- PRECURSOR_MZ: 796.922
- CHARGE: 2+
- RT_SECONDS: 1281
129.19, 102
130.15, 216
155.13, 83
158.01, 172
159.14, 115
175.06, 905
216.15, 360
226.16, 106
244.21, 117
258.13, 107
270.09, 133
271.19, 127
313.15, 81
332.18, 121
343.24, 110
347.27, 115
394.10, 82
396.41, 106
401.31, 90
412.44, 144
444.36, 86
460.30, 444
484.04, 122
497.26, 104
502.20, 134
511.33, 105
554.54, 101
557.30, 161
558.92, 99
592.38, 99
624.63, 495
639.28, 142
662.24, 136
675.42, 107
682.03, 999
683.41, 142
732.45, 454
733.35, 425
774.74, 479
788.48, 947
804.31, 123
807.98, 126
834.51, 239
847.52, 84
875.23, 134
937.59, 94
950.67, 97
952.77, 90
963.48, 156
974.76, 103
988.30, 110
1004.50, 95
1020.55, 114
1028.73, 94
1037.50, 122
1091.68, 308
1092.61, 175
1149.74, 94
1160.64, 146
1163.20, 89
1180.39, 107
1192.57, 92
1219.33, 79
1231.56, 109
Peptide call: TEDRKEYNIGVLR
Posterior probability: 98%
Intensity explained: 32%; Cleavages seen: 8 of 12; Measured neutral mass: 1591.829 Da; Residues whose order the peaks leave open: T1-E2, Y7-N8, G10-L12
Peaks accounted for:
158.01  y1-NH3
175.06  y1
444.36  y4
502.20  b4
557.30  y5
624.63  y10^2
682.03  y11^2
834.51  y7
963.48  y8
1091.68  y9
1092.61  y9 13C

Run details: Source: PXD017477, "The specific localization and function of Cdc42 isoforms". In terms of species, the sample is from Homo sapiens. Sample conditions: strain: HEK; material: cell lysate; extract: GFP-Trap immunoprecipitation, on-bead trypsin/LysC digest; time: 2 days after transfection. Enzymatic digestion was performed using trypsin. Spectra were acquired by HCD fragmentation; the instrument was Orbitrap Fusion. The fragment scans are low resolution (about ±0.5 m/z).